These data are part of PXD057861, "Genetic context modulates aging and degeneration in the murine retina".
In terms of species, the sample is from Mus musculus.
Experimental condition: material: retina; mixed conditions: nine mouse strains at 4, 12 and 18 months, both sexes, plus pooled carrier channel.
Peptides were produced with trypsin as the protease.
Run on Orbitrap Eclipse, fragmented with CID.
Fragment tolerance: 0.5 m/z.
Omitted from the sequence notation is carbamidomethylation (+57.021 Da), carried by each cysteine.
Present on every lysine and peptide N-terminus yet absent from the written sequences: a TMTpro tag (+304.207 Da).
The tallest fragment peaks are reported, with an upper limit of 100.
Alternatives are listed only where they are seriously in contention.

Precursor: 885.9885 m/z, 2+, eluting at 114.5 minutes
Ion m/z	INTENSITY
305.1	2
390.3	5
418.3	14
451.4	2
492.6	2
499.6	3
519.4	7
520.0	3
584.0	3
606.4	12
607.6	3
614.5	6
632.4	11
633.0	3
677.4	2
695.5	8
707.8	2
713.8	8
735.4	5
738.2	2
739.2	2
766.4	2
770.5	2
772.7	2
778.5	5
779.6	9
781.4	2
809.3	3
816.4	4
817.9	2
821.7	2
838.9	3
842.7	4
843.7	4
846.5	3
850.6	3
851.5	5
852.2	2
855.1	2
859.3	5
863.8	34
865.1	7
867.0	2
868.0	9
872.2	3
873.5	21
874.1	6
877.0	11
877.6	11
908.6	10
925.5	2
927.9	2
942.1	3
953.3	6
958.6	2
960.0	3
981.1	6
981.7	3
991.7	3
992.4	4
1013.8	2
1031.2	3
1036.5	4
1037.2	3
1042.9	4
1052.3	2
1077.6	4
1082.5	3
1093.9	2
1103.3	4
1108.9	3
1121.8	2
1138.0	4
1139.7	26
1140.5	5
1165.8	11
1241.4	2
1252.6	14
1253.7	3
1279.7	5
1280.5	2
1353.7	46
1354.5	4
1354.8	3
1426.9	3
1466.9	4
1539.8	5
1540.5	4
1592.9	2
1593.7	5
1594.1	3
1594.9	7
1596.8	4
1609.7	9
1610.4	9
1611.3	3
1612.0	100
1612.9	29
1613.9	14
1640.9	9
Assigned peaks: {"y5": 606.4, "y6": 735.4, "y7": 863.8, "y8": 992.4, "y9": 1139.7, "y10": 1252.6, "y11": 1353.7, "b1": 418.3, "b2": 519.4, "b3": 632.4, "b4": 779.6, "b5": 908.6, "b6": 1036.5, "b7": 1165.8, "b8": 1279.7, "b9": 1426.9, "b10": 1539.8, "b11": 1596.8, "y7-NH3": 846.5, "b3-H2O": 614.5, "a1": 390.3, "precursor-H2O++": 877.0, "y9 13C": 1140.5, "y10 13C": 1253.7, "b8 13C": 1280.5}
Proposed peptide: LTIFEQENFLGR
Match confidence: 99%
Molecular formula: C75[13C]7H128N18[15N]2O23 | Calculated mass: 1769.9637 Da | Precursor error: -0.7 ppm | Protein match: Beta-crystallin A4 (Cryba4, Q9JJV0) | Species: Mus musculus | Observed mass: 1769.962 Da